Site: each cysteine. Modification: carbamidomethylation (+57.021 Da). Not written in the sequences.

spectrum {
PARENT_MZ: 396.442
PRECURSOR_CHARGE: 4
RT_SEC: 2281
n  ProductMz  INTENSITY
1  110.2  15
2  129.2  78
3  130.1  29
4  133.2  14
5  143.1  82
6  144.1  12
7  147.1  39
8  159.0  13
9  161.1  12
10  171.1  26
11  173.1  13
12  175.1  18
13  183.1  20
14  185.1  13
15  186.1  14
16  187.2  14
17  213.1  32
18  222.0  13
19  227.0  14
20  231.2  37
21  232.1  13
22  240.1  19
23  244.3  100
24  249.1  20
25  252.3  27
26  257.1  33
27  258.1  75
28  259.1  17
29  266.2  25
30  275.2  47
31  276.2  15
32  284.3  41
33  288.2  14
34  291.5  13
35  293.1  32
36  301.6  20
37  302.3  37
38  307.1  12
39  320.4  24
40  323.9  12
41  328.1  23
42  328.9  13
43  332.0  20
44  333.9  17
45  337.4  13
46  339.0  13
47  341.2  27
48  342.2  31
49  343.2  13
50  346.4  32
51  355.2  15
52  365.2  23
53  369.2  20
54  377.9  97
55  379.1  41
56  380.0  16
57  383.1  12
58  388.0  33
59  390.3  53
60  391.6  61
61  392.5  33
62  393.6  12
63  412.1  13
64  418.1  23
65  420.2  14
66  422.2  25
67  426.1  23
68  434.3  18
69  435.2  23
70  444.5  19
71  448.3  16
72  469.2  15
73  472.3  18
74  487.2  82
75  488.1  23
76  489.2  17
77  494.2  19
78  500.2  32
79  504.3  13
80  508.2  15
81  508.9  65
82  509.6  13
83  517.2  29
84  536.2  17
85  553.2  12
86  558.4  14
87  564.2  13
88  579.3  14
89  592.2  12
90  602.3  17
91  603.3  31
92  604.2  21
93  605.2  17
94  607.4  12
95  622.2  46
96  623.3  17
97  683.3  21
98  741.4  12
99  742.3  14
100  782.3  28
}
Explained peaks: 147.1 = y1 +K, 275.2 = y2 +Q, 390.3 = y3 +D, 487.2 = y4 +P, 244.3 = y4++, 266.2 = b2 +KH, 683.3 = b5 +PCC, 342.2 = b5++, 782.3 = b6 +V, 391.6 = b6++, 448.3 = b7++ +L, 129.2 = y1-H2O, 257.1 = y2-H2O, 110.2 = imm H, 488.1 = y4 isotope
Candidates:
1. KHPCCVLSNPDQK | 0.99
Modified residues: only the fixed ones
Calculated monoisotopic mass: 1581.7392 Da
Intensity explained: 26%
Cleavages seen: 8 of 12

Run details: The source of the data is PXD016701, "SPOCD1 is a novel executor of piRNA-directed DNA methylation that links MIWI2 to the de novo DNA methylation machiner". The specimen is from Mus musculus. Digested with trypsin. Fragmentation: HCD; instrument: Orbitrap Fusion Lumos. Fragment masses are of low resolution, good to about 0.5 m/z.